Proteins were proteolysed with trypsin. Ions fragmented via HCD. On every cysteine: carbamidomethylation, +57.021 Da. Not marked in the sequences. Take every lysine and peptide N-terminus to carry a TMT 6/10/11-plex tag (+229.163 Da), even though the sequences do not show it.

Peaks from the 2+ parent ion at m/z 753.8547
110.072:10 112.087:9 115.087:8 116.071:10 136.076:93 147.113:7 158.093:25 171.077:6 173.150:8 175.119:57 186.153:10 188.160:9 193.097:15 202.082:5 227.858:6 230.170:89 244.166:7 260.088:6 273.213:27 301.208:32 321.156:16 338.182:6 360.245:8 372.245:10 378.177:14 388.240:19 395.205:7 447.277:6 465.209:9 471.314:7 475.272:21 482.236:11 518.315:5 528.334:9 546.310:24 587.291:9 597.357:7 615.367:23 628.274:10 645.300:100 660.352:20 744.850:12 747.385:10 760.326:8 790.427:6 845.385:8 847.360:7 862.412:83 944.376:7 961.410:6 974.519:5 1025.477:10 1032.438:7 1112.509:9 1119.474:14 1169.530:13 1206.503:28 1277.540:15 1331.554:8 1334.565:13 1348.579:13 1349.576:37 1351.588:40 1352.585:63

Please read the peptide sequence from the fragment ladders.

With m/z 753.8547 and charge 2+, the precursor has a neutral mass of 1505.695 Da.

y series | from C-terminus | start H2O + H+ (19.018):
y1 175.119: +156.101 = R
y2 338.182: +163.063 = Y
y3 395.205: +57.023 = G
y4 482.236: +87.031 = S
y5 645.300: +163.064 = Y
y6 760.326: +115.026 = D
y7 847.360: +87.034 = S
y8 961.410: +114.050 = N
y9 1032.438: +71.028 = A
y10 1119.474: +87.036 = S
y11 1206.503: +87.029 = S
Last y ion to MH+: 300.20 = A with the terminal +229.16

Take a proton (1.007) as the start and read the b series from the N-terminus:
b1 301.208: +300.201 = A with the terminal +229.16
b2 388.240: +87.032 = S
b3 475.272: +87.032 = S
b4 546.310: +71.038 = A
b5 660.352: +114.042 = N
b6 747.385: +87.033 = S
b7 862.412: +115.027 = D
b8 1025.477: +163.065 = Y
b9 1112.509: +87.032 = S
b10 1169.530: +57.021 = G
From the final b ion to the full peptide (MH+, water subtracted): 319.16 = a gap that fits R + Y (order open)

With a calculated mass of 1505.695 Da, ASSANSDYSGYR is the matched peptide.

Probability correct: 99%
Explained peaks: 112.087 imm. R-NH3, 136.076 imm. Y, 158.093 y1-NH3, 175.119 y1, 202.082 NS internal, 230.170 cleaved tag, 273.213 a1, 301.208 b1, 321.156 y2-NH3, 338.182 y2, 360.245 a2, 378.177 y3-NH3, 388.240 b2, 395.205 y3, 447.277 a3, 465.209 y4-NH3, 475.272 b3, 482.236 y4, 518.315 a4, 546.310 b4, 628.274 y5-NH3, 645.300 y5, 660.352 b5, 744.850 prec-H2O++, 747.385 b6, 760.326 y6, 845.385 b7-NH3, 847.360 y7, 862.412 b7, 944.376 y8-NH3, 961.410 y8, 1025.477 b8, 1032.438 y9, 1112.509 b9, 1119.474 y10, 1169.530 b10, 1206.503 y11